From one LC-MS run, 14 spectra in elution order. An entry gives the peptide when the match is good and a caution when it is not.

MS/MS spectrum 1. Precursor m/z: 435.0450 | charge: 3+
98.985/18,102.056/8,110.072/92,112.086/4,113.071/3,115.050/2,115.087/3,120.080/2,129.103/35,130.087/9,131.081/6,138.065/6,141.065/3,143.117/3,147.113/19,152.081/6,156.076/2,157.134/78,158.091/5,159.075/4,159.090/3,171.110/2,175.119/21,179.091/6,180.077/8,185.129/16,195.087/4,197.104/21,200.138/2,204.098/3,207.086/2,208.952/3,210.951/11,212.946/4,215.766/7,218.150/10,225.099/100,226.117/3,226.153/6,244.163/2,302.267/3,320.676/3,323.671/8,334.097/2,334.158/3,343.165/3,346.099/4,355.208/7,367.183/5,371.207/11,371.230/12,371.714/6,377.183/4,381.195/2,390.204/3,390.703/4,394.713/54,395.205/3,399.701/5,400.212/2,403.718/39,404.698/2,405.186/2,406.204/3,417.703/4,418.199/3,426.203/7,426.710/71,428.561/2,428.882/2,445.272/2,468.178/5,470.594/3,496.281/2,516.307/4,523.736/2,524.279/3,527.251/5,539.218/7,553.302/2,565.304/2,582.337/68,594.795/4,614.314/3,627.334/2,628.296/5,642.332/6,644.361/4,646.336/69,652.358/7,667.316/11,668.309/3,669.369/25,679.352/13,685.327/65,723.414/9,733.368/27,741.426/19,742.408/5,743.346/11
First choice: no reliable match

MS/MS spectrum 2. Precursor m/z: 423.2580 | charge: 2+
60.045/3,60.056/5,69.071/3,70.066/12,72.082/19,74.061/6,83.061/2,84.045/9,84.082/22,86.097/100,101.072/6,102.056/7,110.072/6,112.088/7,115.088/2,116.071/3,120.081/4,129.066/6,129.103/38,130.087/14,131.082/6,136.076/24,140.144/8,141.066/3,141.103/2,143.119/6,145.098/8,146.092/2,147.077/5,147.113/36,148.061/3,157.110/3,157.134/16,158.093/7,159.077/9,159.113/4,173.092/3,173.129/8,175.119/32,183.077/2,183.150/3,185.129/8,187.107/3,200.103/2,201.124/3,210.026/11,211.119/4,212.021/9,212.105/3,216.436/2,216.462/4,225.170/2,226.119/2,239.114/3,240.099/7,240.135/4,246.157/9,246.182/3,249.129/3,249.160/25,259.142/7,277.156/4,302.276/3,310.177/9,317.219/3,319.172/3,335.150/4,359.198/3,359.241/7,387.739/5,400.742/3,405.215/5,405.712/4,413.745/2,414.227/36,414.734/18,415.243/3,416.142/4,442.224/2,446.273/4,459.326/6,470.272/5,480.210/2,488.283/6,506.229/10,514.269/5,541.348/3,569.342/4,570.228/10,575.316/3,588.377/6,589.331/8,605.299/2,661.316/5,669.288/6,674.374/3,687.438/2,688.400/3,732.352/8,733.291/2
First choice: RLEAVTR isolated at M+1
Estimated confidence: 85%
Assignments: 175.119 = y1; 446.273 = y4; 575.316 = y5; 688.400 = y6; 470.272 = b4; 569.342 = b5; 157.110 = y1-H2O; 158.093 = y1-NH3; 259.142 = y2-NH3; 541.348 = a5; 413.745 = precursor-H2O++; 72.082 = imm(V); 74.061 = imm(T); 84.045 = imm(E-H2O); 86.097 = imm(L/I); 102.056 = imm(E); 112.088 = imm(R-NH3)

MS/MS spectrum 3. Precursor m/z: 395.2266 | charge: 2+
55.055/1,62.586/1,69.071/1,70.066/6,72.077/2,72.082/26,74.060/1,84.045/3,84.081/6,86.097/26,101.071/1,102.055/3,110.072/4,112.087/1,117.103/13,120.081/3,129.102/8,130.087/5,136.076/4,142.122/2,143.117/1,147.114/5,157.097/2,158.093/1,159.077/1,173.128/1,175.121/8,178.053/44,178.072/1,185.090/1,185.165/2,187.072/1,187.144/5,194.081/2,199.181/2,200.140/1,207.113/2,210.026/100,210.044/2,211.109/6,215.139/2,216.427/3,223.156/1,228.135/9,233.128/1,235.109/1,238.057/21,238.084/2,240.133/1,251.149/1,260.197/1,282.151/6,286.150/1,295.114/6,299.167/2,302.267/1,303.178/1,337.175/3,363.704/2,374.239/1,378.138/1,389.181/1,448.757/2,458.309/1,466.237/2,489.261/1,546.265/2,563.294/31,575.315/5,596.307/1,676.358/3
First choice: ITGSGNLK
Estimated confidence: 75%
Assignments: 147.114 = y1; 260.197 = y2; 374.239 = y3; 575.315 = y6; 676.358 = y7; 215.139 = b2; 129.102 = y1-H2O; 130.087 = y1-NH3; 187.144 = a2; 74.060 = imm(T); 84.081 = imm(K-NH3); 86.097 = imm(L/I)

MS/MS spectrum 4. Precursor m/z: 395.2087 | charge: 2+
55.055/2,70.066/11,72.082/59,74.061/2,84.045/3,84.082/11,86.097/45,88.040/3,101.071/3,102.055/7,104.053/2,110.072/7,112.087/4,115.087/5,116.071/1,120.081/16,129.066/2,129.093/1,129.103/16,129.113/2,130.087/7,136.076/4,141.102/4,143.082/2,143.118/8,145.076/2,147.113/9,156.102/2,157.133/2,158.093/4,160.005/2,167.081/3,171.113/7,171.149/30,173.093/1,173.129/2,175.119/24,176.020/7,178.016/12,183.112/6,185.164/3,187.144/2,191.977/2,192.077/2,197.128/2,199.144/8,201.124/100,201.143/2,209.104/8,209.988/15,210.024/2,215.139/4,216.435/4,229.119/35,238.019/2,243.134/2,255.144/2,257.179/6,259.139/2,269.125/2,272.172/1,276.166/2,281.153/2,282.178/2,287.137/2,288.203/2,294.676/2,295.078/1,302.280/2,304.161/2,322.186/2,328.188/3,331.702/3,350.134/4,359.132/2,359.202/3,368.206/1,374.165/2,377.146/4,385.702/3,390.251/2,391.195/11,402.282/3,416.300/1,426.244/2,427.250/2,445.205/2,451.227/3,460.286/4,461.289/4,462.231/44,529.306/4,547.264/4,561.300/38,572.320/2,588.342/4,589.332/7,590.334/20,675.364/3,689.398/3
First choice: DLVASER
Estimated confidence: 60%
Assignments: 175.119 = y1; 304.161 = y2; 391.195 = y3; 462.231 = y4; 561.300 = y5; 281.153 = y5++; 229.119 = b2; 328.188 = b3; 158.093 = y1-NH3; 287.137 = y2-NH3; 374.165 = y3-NH3; 445.205 = y4-NH3; 88.040 = a1; 201.124 = a2; 143.118 = VA-CO internal; 171.113 = VA internal; 72.082 = imm(V); 84.045 = imm(E-H2O); 86.097 = imm(L/I); 102.055 = imm(E); 112.087 = imm(R-NH3); 129.113 = imm(R)

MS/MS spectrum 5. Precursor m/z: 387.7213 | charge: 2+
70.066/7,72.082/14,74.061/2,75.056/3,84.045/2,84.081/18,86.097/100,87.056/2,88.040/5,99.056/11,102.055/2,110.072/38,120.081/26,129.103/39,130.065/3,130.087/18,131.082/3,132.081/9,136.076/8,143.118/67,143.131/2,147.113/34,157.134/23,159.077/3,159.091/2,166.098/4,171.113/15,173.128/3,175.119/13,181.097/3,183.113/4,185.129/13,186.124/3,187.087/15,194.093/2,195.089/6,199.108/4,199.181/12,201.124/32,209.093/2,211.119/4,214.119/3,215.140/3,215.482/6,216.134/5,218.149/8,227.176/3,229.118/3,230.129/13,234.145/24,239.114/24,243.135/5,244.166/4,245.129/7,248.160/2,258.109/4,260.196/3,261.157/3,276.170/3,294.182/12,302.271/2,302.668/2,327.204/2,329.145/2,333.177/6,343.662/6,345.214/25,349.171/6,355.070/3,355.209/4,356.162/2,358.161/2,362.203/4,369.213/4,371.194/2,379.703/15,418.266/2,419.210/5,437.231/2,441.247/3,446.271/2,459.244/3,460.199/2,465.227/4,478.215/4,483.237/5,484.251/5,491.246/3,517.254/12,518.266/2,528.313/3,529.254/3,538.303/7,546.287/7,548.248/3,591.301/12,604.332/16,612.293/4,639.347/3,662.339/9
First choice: GLLETNK
Estimated confidence: 60%
Assignments: 147.113 = y1; 261.157 = y2; 362.203 = y3; 491.246 = y4; 604.332 = y5; 302.668 = y5++; 171.113 = b2; 129.103 = y1-H2O; 130.087 = y1-NH3; 143.118 = a2; 74.061 = imm(T); 84.045 = imm(E-H2O); 84.081 = imm(K-NH3); 86.097 = imm(L/I); 87.056 = imm(N); 102.055 = imm(E)

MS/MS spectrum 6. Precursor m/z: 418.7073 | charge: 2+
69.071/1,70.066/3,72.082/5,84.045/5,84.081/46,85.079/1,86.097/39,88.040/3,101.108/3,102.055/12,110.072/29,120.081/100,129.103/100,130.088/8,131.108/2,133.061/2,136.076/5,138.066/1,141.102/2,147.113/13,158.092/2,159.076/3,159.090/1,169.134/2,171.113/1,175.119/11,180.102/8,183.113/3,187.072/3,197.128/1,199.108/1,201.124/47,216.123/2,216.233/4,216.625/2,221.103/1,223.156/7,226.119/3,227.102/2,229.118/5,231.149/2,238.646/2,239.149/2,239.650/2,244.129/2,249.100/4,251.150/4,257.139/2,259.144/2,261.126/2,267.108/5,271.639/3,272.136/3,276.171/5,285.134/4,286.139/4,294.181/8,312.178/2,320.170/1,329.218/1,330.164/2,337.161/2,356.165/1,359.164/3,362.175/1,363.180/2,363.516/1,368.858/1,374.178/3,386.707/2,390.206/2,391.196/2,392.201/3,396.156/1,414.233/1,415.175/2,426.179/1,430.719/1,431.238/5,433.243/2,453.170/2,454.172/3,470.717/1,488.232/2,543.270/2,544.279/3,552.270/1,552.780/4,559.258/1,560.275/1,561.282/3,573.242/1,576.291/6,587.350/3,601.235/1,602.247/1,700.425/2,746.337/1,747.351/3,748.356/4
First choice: unknown

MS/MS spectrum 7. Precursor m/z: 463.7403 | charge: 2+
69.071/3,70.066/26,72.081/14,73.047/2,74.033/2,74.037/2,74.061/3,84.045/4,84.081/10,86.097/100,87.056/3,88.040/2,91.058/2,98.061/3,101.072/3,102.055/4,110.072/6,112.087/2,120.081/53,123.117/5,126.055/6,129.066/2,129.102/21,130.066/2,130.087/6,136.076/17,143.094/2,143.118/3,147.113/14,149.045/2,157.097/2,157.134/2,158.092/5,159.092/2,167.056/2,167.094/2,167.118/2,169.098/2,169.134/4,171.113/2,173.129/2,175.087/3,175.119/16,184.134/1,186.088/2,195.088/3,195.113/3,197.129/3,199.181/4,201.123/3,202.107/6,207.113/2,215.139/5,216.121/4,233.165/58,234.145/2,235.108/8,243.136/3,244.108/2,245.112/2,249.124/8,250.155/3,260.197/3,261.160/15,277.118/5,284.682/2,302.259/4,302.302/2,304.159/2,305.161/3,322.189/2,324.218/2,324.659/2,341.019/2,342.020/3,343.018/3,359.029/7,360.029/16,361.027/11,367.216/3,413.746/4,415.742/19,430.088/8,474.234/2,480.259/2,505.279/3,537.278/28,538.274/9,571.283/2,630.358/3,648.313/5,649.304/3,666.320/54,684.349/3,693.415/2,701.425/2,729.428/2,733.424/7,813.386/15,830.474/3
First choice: IFEGGTFR
Estimated confidence: 95%
Assignments: 175.119 = y1; 322.189 = y2; 480.259 = y4; 537.278 = y5; 666.320 = y6; 813.386 = y7; 261.160 = b2; 158.092 = y1-NH3; 305.161 = y2-NH3; 648.313 = y6-H2O; 324.659 = y6-H2O++; 233.165 = a2; 249.124 = TF internal; 277.118 = FE internal; 74.061 = imm(T); 84.045 = imm(E-H2O); 86.097 = imm(L/I); 102.055 = imm(E); 112.087 = imm(R-NH3); 120.081 = imm(F)

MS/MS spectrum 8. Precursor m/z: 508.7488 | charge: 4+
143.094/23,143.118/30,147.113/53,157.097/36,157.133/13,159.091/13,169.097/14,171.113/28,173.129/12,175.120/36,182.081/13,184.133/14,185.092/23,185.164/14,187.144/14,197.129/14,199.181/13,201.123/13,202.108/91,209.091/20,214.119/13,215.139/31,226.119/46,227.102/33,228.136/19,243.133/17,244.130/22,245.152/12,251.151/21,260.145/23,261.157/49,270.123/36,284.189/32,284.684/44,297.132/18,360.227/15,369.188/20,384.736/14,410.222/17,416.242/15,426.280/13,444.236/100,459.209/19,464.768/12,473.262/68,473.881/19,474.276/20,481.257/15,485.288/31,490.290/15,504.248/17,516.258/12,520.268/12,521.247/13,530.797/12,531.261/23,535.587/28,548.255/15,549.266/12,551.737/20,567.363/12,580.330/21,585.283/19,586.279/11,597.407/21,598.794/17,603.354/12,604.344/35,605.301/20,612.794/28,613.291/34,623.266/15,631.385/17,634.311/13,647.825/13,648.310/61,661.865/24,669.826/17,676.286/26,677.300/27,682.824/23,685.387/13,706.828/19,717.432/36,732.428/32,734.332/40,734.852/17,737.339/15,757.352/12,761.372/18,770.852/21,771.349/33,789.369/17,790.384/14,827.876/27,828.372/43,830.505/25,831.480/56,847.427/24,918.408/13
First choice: no confident match

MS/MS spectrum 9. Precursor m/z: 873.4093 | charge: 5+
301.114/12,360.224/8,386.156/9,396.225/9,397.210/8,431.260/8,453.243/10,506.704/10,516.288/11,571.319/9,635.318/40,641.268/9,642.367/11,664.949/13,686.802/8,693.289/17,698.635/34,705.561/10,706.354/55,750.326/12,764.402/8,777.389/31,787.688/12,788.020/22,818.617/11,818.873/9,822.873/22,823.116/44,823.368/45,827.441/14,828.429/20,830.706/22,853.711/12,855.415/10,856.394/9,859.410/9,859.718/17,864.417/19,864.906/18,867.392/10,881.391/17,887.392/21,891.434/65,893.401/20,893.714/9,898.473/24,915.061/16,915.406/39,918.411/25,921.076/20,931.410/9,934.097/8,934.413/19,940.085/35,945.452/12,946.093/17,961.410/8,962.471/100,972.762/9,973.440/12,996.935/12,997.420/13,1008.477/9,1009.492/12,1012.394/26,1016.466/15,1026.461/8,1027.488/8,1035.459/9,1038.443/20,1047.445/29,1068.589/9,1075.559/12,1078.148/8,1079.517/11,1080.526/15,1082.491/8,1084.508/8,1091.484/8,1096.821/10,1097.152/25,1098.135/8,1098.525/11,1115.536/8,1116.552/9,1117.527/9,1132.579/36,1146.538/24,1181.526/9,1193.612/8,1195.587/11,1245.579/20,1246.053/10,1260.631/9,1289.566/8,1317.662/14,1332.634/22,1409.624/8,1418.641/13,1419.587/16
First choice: no confident match

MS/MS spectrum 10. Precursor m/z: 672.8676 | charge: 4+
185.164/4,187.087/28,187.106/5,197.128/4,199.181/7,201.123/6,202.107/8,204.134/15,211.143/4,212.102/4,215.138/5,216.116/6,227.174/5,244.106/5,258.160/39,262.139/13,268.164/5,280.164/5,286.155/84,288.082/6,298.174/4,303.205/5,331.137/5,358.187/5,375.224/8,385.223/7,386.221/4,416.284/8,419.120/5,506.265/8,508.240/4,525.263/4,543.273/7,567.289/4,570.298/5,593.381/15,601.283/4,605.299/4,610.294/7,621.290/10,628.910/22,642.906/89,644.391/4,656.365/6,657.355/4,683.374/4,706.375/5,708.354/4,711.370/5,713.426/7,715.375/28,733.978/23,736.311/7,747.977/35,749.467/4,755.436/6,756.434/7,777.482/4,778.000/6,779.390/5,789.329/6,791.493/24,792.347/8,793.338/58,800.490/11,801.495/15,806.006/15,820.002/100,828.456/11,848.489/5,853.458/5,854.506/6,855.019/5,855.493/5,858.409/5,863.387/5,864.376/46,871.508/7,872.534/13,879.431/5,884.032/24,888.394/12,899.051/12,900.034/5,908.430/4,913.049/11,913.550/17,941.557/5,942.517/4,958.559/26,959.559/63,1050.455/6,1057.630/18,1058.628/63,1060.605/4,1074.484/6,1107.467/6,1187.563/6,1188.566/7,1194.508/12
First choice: unassigned
Several fragments fit a peptide of similar m/z: VWVSAGDIVLVGK (2+), giving 204.134 = y2; 286.155 = b2; 303.205 = y3; 385.223 = b3; 416.284 = y4; 800.490 = y8; 958.559 = y10; 1057.630 = y11

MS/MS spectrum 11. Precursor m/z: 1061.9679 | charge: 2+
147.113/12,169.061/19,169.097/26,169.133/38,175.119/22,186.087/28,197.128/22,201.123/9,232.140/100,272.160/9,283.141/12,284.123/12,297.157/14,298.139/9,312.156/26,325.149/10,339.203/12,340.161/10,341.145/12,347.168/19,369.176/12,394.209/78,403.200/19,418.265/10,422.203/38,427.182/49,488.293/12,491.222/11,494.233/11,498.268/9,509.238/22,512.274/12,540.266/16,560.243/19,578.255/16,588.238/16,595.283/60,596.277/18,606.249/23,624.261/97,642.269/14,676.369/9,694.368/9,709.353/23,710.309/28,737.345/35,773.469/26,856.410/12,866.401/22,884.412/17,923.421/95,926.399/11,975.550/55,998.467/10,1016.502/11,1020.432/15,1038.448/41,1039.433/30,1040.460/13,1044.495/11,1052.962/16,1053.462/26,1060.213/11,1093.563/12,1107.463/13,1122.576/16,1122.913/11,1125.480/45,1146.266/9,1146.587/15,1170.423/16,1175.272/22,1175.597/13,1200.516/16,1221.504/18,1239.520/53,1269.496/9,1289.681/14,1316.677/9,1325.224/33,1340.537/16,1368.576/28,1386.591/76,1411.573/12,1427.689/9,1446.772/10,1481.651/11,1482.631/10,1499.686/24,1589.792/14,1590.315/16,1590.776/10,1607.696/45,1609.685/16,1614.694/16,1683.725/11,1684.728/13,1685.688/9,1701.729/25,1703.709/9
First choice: GAGPGSWGLTEEAM[Oxidation]EWLC[Carbamidomethyl]R
Estimated confidence: 25%
Assignments: 175.119 = y1; 1239.520 = y9; 1340.537 = y10; 186.087 = b3; 283.141 = b4; 340.161 = b5; 884.412 = b10; 1221.504 = y9-H2O; 866.401 = b10-H2O; 1052.962 = precursor-H2O++; 1053.462 = precursor-NH3++

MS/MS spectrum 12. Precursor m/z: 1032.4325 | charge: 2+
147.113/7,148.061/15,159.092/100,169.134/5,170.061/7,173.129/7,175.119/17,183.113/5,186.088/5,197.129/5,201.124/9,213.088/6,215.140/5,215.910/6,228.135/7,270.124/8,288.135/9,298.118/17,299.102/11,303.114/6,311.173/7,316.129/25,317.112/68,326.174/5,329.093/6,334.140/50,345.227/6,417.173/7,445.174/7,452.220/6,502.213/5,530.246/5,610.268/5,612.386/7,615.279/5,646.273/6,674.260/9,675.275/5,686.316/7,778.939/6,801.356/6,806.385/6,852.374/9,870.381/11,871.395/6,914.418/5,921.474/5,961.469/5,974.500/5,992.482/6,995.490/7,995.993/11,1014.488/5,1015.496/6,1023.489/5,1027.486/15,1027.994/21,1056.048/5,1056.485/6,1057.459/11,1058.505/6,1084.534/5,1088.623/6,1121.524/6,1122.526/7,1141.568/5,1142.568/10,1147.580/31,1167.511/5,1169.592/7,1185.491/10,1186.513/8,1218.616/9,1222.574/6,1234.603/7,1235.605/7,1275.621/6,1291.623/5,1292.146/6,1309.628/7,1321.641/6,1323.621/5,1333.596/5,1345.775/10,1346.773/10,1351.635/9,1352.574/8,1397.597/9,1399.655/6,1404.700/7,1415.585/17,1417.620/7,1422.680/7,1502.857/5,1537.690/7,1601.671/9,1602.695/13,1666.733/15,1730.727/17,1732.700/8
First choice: ELM[Oxidation]M[Oxidation]HPVWETEWEWE
Estimated confidence: 75%
Assignments: 148.061 = y1; 334.140 = y2; 674.260 = b5; 870.381 = b7; 1056.485 = b8; 1185.491 = b9; 1415.585 = b11; 1601.671 = b12; 801.356 = b12++; 1730.727 = b13; 316.129 = y2-H2O; 445.174 = y3-H2O; 610.268 = b5-CH4SO; 806.385 = b7-CH4SO; 852.374 = b7-H2O; 1167.511 = b9-H2O; 1397.597 = b11-H2O; 215.140 = a2; 417.173 = WET internal; 159.092 = imm(W)

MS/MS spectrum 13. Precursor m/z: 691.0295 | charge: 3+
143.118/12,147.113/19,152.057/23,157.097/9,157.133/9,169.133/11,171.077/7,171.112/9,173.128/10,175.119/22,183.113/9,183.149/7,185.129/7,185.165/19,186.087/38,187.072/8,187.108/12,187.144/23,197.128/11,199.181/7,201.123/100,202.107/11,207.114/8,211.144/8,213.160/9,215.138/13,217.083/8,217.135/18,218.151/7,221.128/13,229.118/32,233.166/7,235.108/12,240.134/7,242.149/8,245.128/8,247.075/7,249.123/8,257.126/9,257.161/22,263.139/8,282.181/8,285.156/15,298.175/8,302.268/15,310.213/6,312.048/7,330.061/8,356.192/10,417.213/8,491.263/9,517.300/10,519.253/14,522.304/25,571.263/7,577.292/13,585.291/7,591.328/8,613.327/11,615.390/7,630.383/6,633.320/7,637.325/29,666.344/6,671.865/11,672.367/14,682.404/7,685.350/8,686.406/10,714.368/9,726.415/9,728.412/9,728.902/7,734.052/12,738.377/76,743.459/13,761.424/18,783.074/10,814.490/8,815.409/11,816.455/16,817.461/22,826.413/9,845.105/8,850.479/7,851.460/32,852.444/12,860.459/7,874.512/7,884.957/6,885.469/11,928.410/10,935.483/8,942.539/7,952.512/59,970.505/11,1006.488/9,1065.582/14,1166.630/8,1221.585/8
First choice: GGAVYAIGSETLTITDSLFR
Estimated confidence: 99%
Assignments: 175.119 = y1; 522.304 = y4; 637.325 = y5; 738.377 = y6; 851.460 = y7; 952.512 = y8; 1065.582 = y9; 1166.630 = y10; 186.087 = b3; 285.156 = b4; 519.253 = b6; 1006.488 = b11; 935.483 = y8-NH3; 884.957 = y16-H2O++; 885.469 = y16-NH3++; 970.505 = y18-NH3++; 257.161 = a4; 491.263 = a6; 685.350 = precursor-NH3+++; 242.149 = AIG internal

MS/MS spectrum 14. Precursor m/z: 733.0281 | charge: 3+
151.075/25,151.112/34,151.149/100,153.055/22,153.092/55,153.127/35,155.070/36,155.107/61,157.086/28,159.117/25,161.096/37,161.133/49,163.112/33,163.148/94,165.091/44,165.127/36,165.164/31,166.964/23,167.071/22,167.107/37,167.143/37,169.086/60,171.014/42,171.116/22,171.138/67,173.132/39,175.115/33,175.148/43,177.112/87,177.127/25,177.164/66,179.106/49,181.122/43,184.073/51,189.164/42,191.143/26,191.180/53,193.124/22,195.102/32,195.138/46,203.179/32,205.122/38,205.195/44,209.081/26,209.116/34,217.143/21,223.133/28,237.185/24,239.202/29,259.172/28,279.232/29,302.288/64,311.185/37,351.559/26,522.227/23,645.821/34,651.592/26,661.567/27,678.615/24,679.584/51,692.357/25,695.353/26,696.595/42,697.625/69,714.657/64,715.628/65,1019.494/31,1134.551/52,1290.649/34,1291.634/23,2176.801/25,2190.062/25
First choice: none found

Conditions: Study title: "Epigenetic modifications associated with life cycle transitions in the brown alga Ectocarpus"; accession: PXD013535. Sample origin: Ectocarpus siliculosus. Recorded for this sample: strain: Ec32; material: histones from isolated nuclei; extract: acid-extracted histones, SDS-PAGE gel band, protease digest. The protease here was trypsin. Instrument: Q Exactive HF-X, HCD.